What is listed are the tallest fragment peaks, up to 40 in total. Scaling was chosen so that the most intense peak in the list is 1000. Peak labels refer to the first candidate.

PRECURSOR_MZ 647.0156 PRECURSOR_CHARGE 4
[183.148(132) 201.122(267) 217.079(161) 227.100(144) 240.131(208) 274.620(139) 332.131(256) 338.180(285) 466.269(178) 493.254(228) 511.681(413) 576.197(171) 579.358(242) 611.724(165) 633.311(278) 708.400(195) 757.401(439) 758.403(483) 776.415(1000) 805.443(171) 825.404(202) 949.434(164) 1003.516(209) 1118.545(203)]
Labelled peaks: y2 (338.180), y3 (466.269), y4 (579.358), y5 (708.400), y6 (805.443), b4(2+) (274.620), b5(2+) (332.131), b8(2+) (511.681), b9(2+) (576.197), b10(2+) (611.724), y8-98 (1003.516), y9-98 (1118.545), y10-98(2+) (633.311), int PE (227.100)
Candidate: HSWHDEDDEAFDES[Phospho]PELKYR
Probability: 0.90
Mods: phosphorylation on S14; Calculated monoisotopic mass: 2584.0180 Da; Share of listed intensity explained: 48%; Precursor neutral mass: 2584.033 Da

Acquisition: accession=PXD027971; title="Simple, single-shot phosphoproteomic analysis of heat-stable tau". Species listed for the study: Macaca mulatta and Rattus norvegicus. Experimental condition: material: dorsolateral prefrontal cortex; time: 25.3 years of age; age group: aged; extract: heat-stable fraction, TiO2 phosphopeptide enrichment. Protease: trypsin. MS/MS acquired on Q Exactive.